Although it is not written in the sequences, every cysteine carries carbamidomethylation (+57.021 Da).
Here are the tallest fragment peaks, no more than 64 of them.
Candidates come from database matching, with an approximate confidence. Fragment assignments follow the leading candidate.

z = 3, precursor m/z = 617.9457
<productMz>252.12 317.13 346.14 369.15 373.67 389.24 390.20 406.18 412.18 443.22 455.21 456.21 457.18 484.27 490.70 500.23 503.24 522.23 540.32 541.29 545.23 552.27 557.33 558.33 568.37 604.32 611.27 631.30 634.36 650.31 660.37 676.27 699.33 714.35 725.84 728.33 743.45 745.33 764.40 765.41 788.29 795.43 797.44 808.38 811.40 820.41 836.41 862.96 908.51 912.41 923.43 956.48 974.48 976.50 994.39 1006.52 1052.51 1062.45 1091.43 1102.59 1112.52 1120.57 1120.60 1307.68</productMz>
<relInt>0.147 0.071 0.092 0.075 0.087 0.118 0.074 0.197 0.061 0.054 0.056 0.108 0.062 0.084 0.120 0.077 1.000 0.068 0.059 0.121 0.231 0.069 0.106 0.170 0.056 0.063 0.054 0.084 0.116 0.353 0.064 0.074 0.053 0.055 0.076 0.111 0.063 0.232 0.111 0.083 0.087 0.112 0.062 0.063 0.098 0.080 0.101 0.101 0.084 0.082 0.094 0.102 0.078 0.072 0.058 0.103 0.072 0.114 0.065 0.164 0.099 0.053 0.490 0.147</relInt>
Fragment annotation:
406.18,y3+ +ACR
503.24,y4+ +P
650.31,y5+ +F
923.43,y7+ +CL
745.33,b6+
545.23,b9++ +PSC
456.21,b8-H2O++
Suggested sequence: PFTHFDPSCLFPACR 90%
Molecular formula: C84H118N22O22S2; Matched intensity: 29%; Bond coverage: 6 of 14; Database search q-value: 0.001; Species: Mus musculus; Measured neutral mass: 1850.815 Da; Cleavage: one end was not made by the enzyme

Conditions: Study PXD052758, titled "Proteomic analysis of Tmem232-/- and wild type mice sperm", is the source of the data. The sample originates from Mus musculus. Sample conditions: material: sperm from caudal epididymis; time: 8 weeks old; multiplexed genotypes: Tmem232 knockout and wild type. Protein cleavage by trypsin. The spectra were recorded on timsTOF Pro. Multiply charged fragments may be listed at their singly charged m/z, since the data were charge-deconvoluted.